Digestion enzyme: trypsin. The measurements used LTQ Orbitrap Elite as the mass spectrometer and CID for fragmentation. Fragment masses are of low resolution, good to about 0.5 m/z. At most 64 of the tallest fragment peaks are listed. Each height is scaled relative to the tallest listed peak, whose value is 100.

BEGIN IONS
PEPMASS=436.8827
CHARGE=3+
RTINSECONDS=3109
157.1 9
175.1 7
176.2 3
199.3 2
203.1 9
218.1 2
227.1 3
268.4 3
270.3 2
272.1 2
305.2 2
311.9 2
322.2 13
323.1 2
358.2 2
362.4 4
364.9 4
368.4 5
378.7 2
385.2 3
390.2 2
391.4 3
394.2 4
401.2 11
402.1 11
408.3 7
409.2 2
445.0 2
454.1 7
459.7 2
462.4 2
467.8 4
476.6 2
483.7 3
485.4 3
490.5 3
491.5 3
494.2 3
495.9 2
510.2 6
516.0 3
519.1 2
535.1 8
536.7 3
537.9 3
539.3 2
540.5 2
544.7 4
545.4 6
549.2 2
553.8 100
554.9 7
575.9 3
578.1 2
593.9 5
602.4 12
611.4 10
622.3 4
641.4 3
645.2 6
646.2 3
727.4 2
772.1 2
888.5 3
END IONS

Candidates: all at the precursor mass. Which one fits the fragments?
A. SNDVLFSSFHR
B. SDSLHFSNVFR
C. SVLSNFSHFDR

It is B, SDSLHFSNVFR.

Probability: 99%
Peak annotations: 157.1: y1-H2O, 203.1: b2, 322.2: y2, 553.8: y9++, 602.4: y10-H2O++, 611.4: y10++, 622.3: y5